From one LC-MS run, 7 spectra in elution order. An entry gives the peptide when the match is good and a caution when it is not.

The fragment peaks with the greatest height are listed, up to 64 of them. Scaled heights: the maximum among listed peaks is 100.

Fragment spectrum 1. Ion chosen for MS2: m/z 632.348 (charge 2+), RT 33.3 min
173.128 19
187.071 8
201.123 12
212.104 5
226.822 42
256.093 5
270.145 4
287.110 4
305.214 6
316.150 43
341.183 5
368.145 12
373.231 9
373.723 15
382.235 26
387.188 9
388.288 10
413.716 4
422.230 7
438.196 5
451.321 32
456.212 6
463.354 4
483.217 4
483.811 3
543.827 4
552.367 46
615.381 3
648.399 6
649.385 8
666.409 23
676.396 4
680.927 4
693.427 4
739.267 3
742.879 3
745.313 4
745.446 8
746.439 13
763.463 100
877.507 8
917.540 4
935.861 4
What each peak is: 451.321 (y1), 552.367 (y2), 666.409 (y3), 763.463 (y4), 382.235 (y4++), 877.507 (y5), 201.123 (b2), 316.150 (b3), 387.188 (b4), 648.399 (y3-H2O), 649.385 (y3-NH3), 745.446 (y4-H2O), 746.439 (y4-NH3), 373.231 (y4-H2O++), 373.723 (y4-NH3++), 483.217 (b5-H2O), 173.128 (a2), 187.071 (int(DA)), 212.104 (int(NP)), 305.214 (cleaved tag)
Putative peptide: SLDANPNTK(+304.21) (0.99)
Source protein: Restriction endonuclease type I HsdR N-terminal domain-containing protein (Bd2673, Q6MJU5)
Precursor neutral mass: 1262.681 Da
Residues whose order the peaks leave open: S1-L2

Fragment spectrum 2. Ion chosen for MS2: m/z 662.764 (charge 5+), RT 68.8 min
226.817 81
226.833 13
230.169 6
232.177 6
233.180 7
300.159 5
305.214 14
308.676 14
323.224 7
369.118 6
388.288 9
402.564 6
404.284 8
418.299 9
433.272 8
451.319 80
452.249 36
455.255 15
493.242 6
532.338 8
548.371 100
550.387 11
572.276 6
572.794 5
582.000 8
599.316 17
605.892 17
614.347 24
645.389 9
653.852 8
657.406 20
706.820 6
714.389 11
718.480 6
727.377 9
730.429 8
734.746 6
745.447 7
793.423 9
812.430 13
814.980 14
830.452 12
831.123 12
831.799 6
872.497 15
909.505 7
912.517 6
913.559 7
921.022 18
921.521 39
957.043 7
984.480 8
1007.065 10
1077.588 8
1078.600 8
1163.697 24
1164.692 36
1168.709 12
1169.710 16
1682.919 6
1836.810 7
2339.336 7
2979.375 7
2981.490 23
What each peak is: 451.319 (y1), 550.387 (y2), 814.980 (y12++), 872.497 (y13++), 582.000 (y13+++), 921.022 (y14++), 614.347 (y14+++), 1007.065 (y16++), 452.249 (b1), 599.316 (b2), 727.377 (b3), 984.480 (b5), 912.517 (y14-NH3++), 305.214 (cleaved tag), 921.521 (y14++ isotope)
Putative peptide: (+304.21)-M(+15.99)FQQEVTITAPN(+0.98)GLHTRPAAQFVK(+304.21) (0.85)
Precursor neutral mass: 3308.784 Da
Residues whose order the peaks leave open: Q4-E5, V6-I8, T9-A10, G13-F22

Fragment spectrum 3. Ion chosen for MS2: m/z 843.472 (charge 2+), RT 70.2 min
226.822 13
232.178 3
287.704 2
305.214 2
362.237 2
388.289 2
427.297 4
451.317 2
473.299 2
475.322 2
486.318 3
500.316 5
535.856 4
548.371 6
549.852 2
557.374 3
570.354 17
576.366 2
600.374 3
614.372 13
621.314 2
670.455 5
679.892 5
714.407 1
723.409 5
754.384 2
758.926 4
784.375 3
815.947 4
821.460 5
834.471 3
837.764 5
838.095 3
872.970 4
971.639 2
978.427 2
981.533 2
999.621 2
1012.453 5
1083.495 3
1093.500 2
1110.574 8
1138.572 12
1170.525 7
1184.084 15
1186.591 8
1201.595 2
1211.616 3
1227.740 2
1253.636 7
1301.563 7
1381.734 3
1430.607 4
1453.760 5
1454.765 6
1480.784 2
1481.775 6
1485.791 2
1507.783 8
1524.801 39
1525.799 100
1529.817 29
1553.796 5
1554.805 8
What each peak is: 451.317 (y1), 548.371 (y2), 1110.574 (y6), 1211.616 (y7), 362.237 (b1), 475.322 (b2), 576.366 (b3), 1138.572 (b7), 834.471 (parent-H2O++), 305.214 (cleaved tag)
Putative peptide: (+304.21)-GLTFTYEPK(+304.21) and a sodium ion in place of a proton (+21.982 Da), position not fixed by the fragments (0.40)
Precursor neutral mass: 1684.929 Da

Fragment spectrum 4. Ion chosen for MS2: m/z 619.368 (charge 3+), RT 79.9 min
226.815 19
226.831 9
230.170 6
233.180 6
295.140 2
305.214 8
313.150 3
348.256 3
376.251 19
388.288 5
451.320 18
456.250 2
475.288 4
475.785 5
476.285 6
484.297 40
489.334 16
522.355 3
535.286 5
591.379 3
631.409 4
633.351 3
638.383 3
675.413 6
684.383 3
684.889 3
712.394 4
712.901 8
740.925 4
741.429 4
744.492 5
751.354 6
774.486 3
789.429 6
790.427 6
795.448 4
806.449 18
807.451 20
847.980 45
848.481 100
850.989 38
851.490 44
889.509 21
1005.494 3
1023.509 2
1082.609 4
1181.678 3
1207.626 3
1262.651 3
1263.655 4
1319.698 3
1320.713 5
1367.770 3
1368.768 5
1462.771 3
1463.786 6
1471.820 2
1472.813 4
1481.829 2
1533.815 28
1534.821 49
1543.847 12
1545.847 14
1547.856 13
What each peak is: no assignments
Putative peptide: no confident match
Precursor neutral mass: 1855.082 Da

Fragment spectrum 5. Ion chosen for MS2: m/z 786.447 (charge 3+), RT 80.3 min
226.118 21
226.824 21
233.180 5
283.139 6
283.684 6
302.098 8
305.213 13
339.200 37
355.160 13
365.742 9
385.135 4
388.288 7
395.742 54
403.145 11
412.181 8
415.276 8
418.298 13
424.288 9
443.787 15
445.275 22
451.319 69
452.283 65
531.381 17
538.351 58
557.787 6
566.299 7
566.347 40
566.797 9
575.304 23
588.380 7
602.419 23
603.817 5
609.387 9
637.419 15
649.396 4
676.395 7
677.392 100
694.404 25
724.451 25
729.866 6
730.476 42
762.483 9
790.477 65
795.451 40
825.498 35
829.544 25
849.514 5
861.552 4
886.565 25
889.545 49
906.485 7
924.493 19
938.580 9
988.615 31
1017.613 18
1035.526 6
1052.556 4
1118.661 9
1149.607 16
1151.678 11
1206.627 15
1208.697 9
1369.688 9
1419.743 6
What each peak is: 451.319 (y1), 538.351 (y2), 637.419 (y3), 724.451 (y4), 825.498 (y5), 938.580 (y6), 418.298 (b1), 531.381 (b2), 602.419 (b3), 730.476 (b4), 829.544 (b5), 886.565 (b6), 1017.613 (b7), 1118.661 (b8), 1419.743 (b11), 302.098 (int(N(+0.98)GE)), 403.145 (int(TN(+0.98)GE)), 305.213 (cleaved tag)
Putative peptide: (+304.21)-LLAQVGMTN(+0.98)GEITSVSK(+304.21) (0.95)
Source protein: Lipoprotein (Bd1892, Q6MLW1)
Precursor neutral mass: 2356.319 Da
Residues whose order the peaks leave open: N9-E11

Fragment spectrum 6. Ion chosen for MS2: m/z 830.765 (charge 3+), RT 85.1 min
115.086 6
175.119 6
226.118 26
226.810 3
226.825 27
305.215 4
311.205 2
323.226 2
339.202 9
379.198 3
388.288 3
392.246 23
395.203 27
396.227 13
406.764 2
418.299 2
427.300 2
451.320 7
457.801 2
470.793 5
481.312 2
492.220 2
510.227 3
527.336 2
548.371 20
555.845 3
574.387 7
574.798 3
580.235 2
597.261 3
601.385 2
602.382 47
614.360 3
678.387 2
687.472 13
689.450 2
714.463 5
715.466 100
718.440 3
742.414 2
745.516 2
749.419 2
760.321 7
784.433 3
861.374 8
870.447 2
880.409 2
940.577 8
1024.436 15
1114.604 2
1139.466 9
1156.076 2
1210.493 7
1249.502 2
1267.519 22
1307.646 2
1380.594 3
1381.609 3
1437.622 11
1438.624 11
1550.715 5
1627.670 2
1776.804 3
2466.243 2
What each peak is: 175.119 (y1), 395.203 (y3), 510.227 (y4), 597.261 (y5), 760.321 (y6), 861.374 (y7), 1024.436 (y8), 1139.466 (y9), 1210.493 (y10), 1267.519 (y11), 1380.594 (y12), 1437.622 (y13), 1550.715 (y14), 392.246 (b1), 602.382 (b3), 715.466 (b4), 940.577 (b6), 492.220 (y4-H2O), 580.235 (y5-NH3), 1249.502 (y11-H2O), 574.387 (a3), 687.472 (a4), 226.118 (int(PQ)), 339.202 (int(LPQ)), 305.215 (cleaved tag), 1381.609 (y12 isotope), 1438.624 (y13 isotope)
Putative peptide: (+304.21)-SPLLPQLGLGADYTYSN(+0.98)GYR (0.98)
Precursor neutral mass: 2489.273 Da
Residues whose order the peaks leave open: P2-L3, P5-Q6, G18-Y19

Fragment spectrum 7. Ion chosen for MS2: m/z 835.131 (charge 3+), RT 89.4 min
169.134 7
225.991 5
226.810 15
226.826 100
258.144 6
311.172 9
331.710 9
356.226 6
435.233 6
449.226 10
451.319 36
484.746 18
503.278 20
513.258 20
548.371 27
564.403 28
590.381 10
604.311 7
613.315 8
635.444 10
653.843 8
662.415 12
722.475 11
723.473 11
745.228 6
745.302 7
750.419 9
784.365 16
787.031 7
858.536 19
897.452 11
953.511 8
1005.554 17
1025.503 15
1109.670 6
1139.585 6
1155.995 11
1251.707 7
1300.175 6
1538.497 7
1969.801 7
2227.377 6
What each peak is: 451.319 (y1), 564.403 (y2), 635.444 (y3), 722.475 (y4), 784.365 (b5), 897.452 (b6), 1025.503 (b8), 258.144 (int(GLS))
Putative peptide: (+304.21)-TM(+15.99)ACGIAGLSVAADSLSAIK(+304.21) (0.90)
Precursor neutral mass: 2502.371 Da
Residues whose order the peaks leave open: T1-G5, A7-G8, L9-L16

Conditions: The proteins were cleaved with trypsin. The peptides were measured on Orbitrap Fusion Lumos.